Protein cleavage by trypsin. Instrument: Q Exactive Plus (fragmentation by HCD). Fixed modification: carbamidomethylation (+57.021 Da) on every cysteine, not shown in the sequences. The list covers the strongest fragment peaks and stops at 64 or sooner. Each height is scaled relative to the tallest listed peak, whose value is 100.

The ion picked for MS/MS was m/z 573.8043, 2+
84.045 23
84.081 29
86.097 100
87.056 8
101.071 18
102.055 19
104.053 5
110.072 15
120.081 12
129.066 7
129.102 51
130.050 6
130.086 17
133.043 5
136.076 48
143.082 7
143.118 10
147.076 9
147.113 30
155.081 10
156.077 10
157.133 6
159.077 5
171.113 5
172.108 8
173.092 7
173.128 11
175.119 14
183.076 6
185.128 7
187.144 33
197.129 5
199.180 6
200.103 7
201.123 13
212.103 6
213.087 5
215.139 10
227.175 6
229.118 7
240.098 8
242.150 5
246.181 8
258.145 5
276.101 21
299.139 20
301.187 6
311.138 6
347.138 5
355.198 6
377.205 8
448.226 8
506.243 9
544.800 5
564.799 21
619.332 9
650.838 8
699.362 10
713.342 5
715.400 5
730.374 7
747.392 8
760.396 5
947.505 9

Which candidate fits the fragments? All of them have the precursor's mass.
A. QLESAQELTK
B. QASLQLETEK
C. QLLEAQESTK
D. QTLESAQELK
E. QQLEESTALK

B. The number of matched b and y ions is 2 for A, 7 for B, 2 for C, 1 for D and 1 for E.

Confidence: 0.99
Fragment ions:
| m/z | ion |
|---|---|
| 147.113 | y1 |
| 377.205 | y3 |
| 506.243 | y4 |
| 619.332 | y5 |
| 747.392 | y6 |
| 947.505 | y8 |
| 200.103 | b2 |
| 129.102 | y1-18 |
| 130.086 | y1-17 |
| 258.145 | y2-18 |
| 730.374 | y6-17 |
| 183.076 | b2-17 |
| 101.071 | a1 |
| 172.108 | a2 |
| 564.799 | p-18^2 |
| 84.045 | imm(E-18) |
| 84.081 | imm(K-17) |
| 86.097 | imm(L/I) |
| 102.055 | imm(E) |